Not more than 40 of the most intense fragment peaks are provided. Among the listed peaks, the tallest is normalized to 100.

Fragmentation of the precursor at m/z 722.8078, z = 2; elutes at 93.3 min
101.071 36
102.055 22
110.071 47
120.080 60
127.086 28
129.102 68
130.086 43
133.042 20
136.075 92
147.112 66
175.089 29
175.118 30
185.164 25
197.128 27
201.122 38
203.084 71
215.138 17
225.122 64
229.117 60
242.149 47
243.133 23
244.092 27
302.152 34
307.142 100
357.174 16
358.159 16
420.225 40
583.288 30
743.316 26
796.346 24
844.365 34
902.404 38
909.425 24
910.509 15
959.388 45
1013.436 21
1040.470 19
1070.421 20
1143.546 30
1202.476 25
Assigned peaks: 147.112 -> y1, 307.142 -> y2, 420.225 -> y3, 583.288 -> y4, 743.316 -> y5, 844.365 -> y6, 959.388 -> y7, 1202.476 -> y9, 243.133 -> b2, 358.159 -> b3, 129.102 -> y1-H2O, 130.086 -> y1-NH3, 1070.421 -> y8-NH3, 225.122 -> b2-H2O, 102.055 -> a1, 215.138 -> a2, 201.122 -> internal LD-CO, 229.117 -> internal LD, 244.092 -> internal DQ, 357.174 -> internal LDQ, 101.071 -> immonium Q, 133.042 -> immonium C(cam), 136.075 -> immonium Y
Candidate: [Acetyl]-SLDQDTC[Carbamidomethyl]YLC[Carbamidomethyl]K
Chance of being right: 99%
PTMs: acetylation on the N-terminus, carbamidomethylation on C7 and carbamidomethylation on C10; Molecular formula: C59H93N15O23S2; Species: Sparus aurata; Precursor neutral mass: 1443.601 Da; Stretches of unproven order: S1-L2

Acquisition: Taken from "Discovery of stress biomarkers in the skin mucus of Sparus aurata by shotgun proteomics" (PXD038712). Source species: Sparus aurata. Sample details: material: skin mucus; treatment: hypoxia. Digestion: trypsin. The measurements were made on Q Exactive.